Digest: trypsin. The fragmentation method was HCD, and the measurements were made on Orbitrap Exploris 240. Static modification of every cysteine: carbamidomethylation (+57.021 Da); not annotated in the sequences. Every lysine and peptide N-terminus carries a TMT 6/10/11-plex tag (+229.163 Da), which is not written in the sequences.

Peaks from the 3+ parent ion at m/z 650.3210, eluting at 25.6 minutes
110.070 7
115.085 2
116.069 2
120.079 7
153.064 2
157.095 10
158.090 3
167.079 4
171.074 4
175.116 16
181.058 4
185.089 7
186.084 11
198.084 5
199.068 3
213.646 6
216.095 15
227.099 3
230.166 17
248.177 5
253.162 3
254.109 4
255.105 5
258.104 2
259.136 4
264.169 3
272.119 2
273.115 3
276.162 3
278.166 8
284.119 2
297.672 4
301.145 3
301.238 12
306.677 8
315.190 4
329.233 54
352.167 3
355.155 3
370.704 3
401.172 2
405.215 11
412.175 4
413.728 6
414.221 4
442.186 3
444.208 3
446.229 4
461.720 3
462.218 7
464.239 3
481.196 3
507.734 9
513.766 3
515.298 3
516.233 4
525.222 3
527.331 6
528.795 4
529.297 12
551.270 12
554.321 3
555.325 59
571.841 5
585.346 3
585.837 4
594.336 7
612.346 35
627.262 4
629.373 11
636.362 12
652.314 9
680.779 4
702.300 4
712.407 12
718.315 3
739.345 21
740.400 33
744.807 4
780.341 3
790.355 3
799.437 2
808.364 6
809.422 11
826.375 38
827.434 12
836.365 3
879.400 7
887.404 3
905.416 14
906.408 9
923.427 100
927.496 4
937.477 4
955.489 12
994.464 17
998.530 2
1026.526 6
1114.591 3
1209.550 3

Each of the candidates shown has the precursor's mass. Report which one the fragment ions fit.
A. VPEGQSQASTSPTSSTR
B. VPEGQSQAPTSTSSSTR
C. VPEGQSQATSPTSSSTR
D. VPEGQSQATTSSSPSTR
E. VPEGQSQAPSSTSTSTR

Choose E, VPEGQSQAPSSTSTSTR. In terms of matched b and y ions, the counts are 14 for A, 14 for B, 13 for C, 13 for D and 18 for E.

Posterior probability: 99%
Explained peaks: int PS-CO (157.10), y1-NH3 (158.09), int PS-H2O (167.08), y1 (175.12), int PS (185.09), int GQ (186.08), int QS-H2O (198.08), int QS (216.10), int PE (227.10), tag ion (230.17), int PSS-H2O (254.11), int GQS-H2O (255.11), y2-NH3 (259.14), int PSS (272.12), int GQS (273.12), y2 (276.16), int PEG (284.12), a1 (301.24), b1 (329.23), int GQSQ (401.17), int PEGQ (412.18), y4-H2O (446.23), y9++ (462.22), y4 (464.24), a3 (527.33), y5 (551.27), b3 (555.33), b4-H2O (594.34), b4 (612.35), int PEGQSQ (627.26), y6 (652.31), a5 (712.41), y7 (739.35), b5 (740.40), a6 (799.44), y8-H2O (808.36), b6-H2O (809.42), y8 (826.38), b6 (827.43), y9-H2O (905.42), y9-NH3 (906.41), y9 (923.43), a7 (927.50), b7-H2O (937.48), b7 (955.49), y10 (994.46), a8 (998.53), b8 (1026.53), y12 (1209.55)